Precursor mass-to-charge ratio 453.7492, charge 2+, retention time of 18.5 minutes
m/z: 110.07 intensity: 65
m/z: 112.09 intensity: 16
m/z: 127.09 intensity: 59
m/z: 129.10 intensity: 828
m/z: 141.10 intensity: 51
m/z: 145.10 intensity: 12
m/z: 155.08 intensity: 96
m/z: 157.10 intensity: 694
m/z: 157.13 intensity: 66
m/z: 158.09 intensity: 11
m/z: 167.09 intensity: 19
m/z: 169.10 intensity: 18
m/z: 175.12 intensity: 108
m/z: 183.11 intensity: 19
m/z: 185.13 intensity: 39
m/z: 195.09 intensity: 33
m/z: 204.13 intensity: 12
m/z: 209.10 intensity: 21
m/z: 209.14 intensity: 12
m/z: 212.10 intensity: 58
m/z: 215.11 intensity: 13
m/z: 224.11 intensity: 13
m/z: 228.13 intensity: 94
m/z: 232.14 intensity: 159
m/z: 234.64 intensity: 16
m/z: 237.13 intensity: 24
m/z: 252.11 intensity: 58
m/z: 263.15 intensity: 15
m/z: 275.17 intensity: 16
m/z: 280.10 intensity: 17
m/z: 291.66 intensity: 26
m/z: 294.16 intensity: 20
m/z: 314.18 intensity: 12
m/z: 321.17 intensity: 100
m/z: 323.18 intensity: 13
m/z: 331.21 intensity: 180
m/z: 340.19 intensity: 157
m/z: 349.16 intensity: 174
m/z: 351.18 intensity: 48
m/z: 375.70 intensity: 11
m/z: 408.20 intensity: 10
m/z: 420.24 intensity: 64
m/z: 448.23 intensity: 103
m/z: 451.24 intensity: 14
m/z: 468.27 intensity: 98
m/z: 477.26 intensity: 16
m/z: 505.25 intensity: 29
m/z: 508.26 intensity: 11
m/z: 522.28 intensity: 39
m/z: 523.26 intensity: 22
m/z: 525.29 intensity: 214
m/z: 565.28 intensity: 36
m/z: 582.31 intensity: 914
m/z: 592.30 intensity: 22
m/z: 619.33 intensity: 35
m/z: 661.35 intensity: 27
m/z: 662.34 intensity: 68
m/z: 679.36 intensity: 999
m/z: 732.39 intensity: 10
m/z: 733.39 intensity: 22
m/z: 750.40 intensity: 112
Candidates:
#1 (+43.01)-LAPGGHVGR	confident, 99%
Mods: carbamylation on the N-terminus; Calculated mass: 905.4831 Da; Precursor error: +0.8 ppm; Share of listed intensity explained: 90%; Cleavages seen: 8 of 8; From protein: Large ribosomal subunit protein uL4 (RPL4, P36578); Organism: Homo sapiens
Peak labels: y7 679.36 | y6 582.31 | a1 129.10 | b1 157.10 | y5 525.29 | y3 331.21 | int. PGGH 349.16 | y2 232.14 | y7++ 340.19 | y8 750.40 | y1 175.12 | int. PGGHV 448.23 | y4 468.27 | int. PG 155.08 | b2 228.13 | y7-NH3 662.34 | imm(H) 110.07 | int. PG-CO 127.09 | int. GGH 252.11 | int. PGG 212.10 | int. AP-CO 141.10 | int. GGHV 351.18 | y6-NH3 565.28 | int. GH 195.09 | int. PGGHVG 505.25 | y6++ 291.66 | int. HV 237.13 | int. GHV 294.16 | int. GH-CO 167.09 | int. AP 169.10 | imm(R-NH3) 112.09 | y4++ 234.64 | y5++ 263.15 | y4-NH3 451.24 | y2-NH3 215.11 | int. HV-CO 209.14 | y3-NH3 314.18 | y5-NH3 508.26 | y1-NH3 158.09 | y8++ 375.70

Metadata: In terms of species, the sample is from Homo sapiens. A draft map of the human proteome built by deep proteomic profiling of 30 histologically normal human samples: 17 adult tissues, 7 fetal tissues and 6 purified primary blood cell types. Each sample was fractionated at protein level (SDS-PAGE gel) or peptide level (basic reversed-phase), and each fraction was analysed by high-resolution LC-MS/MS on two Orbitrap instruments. Recorded for this sample: clinical group: histologically normal; time: adult; material: monocytes; extract: basic reversed-phase peptide fractionation; method: basic reversed-phase fractionation, LTQ Orbitrap Velos; fraction: 19. Protease used: trypsin. The fragmentation method was HCD.